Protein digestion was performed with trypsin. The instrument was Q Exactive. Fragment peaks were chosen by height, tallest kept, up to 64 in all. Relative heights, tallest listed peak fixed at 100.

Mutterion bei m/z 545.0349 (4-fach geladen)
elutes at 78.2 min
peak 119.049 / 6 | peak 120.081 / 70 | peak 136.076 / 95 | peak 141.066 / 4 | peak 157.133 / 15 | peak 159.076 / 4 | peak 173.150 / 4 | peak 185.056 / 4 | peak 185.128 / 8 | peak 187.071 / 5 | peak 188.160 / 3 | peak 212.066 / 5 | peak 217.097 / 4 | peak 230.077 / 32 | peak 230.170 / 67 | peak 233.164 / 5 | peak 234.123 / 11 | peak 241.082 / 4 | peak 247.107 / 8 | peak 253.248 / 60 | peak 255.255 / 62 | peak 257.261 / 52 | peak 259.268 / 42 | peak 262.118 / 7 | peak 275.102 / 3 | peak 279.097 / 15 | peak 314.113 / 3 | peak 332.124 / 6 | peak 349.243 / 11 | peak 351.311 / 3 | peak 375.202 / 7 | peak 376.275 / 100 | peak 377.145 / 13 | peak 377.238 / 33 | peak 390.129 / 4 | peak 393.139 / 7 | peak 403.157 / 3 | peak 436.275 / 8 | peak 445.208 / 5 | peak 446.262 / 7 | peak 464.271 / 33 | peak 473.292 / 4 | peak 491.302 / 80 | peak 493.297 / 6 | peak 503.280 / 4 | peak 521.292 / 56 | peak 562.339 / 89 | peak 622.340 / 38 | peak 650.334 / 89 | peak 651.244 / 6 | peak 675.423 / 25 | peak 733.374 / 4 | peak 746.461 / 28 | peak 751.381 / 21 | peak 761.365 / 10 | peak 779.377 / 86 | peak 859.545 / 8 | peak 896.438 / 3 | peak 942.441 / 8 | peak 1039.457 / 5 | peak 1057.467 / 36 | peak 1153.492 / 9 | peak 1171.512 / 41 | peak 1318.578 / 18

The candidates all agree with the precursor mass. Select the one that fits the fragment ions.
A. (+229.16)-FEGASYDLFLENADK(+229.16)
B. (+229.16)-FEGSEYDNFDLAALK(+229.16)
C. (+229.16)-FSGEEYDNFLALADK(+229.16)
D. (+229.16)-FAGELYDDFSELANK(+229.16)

C
Matched b and y ions stand at 4 for A, 9 for B, 15 for C and 2 for D.

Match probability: 99%
Interpreted peaks:
120.08  immonium F
136.08  immonium Y
157.13  int. LA-CO
159.08  int. GE-CO
185.13  int. LA
187.07  int. GE
230.08  int. DN
230.17  intact tag
234.12  int. NF-CO
262.12  int. NF
279.10  int. YD
349.24  a1
375.20  int. NFL
376.28  y1
377.15  int. DNF
377.24  b1
393.14  int. YDN
436.28  a2
446.26  b2-H2O
464.27  b2
473.29  y2-H2O
491.30  y2
493.30  a3
503.28  b3-H2O
521.29  b3
562.34  y3
622.34  a4
650.33  b4
675.42  y4
746.46  y5
751.38  a5
761.37  b5-H2O
779.38  b5
859.55  y6
942.44  b6
1039.46  b7-H2O
1057.47  b7
1153.49  b8-H2O
1171.51  b8
1318.58  b9